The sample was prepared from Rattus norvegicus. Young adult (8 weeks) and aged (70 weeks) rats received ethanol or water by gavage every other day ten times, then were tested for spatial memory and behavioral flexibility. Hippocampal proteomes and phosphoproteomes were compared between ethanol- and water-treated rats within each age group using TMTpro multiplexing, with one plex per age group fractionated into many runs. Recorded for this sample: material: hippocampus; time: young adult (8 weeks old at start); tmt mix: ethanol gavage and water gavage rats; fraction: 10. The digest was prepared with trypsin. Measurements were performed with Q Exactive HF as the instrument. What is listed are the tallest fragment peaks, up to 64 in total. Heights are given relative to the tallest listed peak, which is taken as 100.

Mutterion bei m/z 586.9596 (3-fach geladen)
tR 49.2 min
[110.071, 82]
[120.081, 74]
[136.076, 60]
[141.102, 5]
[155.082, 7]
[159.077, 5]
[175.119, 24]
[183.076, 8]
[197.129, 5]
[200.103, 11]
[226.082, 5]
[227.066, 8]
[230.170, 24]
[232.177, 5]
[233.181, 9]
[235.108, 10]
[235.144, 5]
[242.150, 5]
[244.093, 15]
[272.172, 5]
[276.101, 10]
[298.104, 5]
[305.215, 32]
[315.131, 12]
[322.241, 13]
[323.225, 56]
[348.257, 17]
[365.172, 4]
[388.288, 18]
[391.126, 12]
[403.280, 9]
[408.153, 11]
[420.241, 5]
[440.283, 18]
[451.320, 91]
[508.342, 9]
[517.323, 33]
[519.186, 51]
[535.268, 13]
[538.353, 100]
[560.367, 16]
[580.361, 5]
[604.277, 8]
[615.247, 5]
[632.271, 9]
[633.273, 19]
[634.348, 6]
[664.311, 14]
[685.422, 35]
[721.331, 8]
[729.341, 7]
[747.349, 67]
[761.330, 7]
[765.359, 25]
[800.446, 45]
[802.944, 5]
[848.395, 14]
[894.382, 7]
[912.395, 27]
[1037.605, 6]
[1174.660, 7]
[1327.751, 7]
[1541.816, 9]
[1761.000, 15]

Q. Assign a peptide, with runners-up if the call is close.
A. M[Oxidation]QDQLQAQDFSK[TMTpro]
Match probability: 99%

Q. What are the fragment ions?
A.
120.081: imm. F
276.101: b(2)
305.215: whole tag
315.131: internal-AQD
391.126: b(3)
451.320: y(1)
519.186: b(4)
538.353: y(2)
604.277: a(5)
615.247: b(5)-NH3
632.271: b(5)
685.422: y(3)
800.446: y(4)

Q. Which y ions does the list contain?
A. y1, y2, y3 and y4.

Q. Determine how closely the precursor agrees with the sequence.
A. Using the theoretical m/z of 586.9599, one obtains an error of -0.5 ppm.